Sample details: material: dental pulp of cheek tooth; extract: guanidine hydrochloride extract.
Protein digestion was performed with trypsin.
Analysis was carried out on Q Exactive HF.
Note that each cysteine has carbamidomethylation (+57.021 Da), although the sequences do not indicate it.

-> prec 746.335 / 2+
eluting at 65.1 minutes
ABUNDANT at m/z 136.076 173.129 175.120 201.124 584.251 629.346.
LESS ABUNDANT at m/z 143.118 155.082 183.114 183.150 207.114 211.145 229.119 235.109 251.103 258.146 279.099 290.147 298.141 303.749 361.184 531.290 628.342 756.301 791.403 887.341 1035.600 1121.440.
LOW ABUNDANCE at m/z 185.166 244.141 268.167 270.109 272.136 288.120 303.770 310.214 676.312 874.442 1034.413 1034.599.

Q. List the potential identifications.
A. SIGISFMGN[Deamidated]YMDR
How sure: 99%

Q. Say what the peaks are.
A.
175.12	y1
290.15	y2
584.25	y4
756.30	y6
887.34	y7
1034.41	y8
1121.44	y9
201.12	b2
258.15	b3
272.14	y2-H2O
183.11	b2-H2O
173.13	a2
207.11	internal SF-CO
235.11	internal SF
251.10	internal N[Deamidated]Y-CO
279.10	internal N[Deamidated]Y
136.08	Imm-Y

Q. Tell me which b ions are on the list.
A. b2 and b3.

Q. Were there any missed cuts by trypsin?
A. The peptide contains none.

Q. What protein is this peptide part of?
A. Peptidoglycan recognition protein 1 (LOC100071039, A0A5F5Q2T7), residues 124 to 136 (not unique: other genes encoding it, 1).

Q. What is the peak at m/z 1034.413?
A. The peak at m/z 1034.413 comes from y8, that is, the last 8 residues (FMGNYMDR), charge 1+.